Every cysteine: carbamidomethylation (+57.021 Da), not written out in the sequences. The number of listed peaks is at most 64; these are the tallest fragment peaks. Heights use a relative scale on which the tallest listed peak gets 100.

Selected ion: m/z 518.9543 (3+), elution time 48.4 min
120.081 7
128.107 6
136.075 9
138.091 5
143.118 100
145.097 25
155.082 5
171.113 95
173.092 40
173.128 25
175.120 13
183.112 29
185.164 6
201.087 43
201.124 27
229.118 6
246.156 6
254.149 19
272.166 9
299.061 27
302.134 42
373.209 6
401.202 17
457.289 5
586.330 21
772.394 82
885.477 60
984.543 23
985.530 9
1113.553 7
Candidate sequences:
#1 VAVTAEVLGEERGPK: 90%
Modifications: none
Precursor mass error: -0.2 ppm
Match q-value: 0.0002
Residues whose order the peaks leave open: V1-A2, V3-E6, G9-E10, R12-K15
Labelled peaks:
| m/z | ion |
|---|---|
| 143.12 | a2 |
| 145.10 | TA-CO internal |
| 155.08 | GP internal |
| 171.11 | b2 |
| 173.09 | TA internal |
| 173.13 | VT-CO internal |
| 183.11 | VT-H2O internal |
| 201.09 | AE internal |
| 201.12 | VT internal |
| 229.12 | EV internal |
| 302.13 | TAE internal |
| 401.20 | VTAE internal |
| 457.29 | y4 |
| 586.33 | y5 |
| 772.39 | y7 |
| 885.48 | y8 |
| 984.54 | y9 |

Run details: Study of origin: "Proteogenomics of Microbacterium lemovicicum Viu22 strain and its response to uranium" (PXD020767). The origin of the sample is Microbacterium sp. LEw-1055. Experimental condition: strain: Viu22. The peptides come from proteins digested with trypsin. The mass spectrometer used for acquisition was Q Exactive HF.